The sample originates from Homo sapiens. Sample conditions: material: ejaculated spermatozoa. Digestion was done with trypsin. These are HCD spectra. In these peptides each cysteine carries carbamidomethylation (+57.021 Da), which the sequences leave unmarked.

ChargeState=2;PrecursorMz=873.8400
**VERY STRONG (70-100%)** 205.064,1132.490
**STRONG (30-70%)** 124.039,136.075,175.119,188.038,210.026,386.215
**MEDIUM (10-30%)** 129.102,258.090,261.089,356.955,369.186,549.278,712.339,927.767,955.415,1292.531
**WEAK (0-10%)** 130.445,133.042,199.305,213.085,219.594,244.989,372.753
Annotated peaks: 175.119 = y1 +R, 386.215 = y3 +PN, 549.278 = y4 +Y, 712.339 = y5 +Y, 1132.490 = y8 +PCY, 205.064 = b2 +GM(ox), 369.186 = y3-NH3, 258.090 = int(CP), 133.042 = imm C(cam), 136.075 = imm Y
Proposed peptides:
* GM(ox)YSCPCYYYPNR (0.99)
Monoisotopic mass: 1745.6636 Da
Precursor error: +1.0 ppm
Organism: Homo sapiens
Order not shown by the fragments: G1-M2, Y3-C5, P6-Y8, P11-N12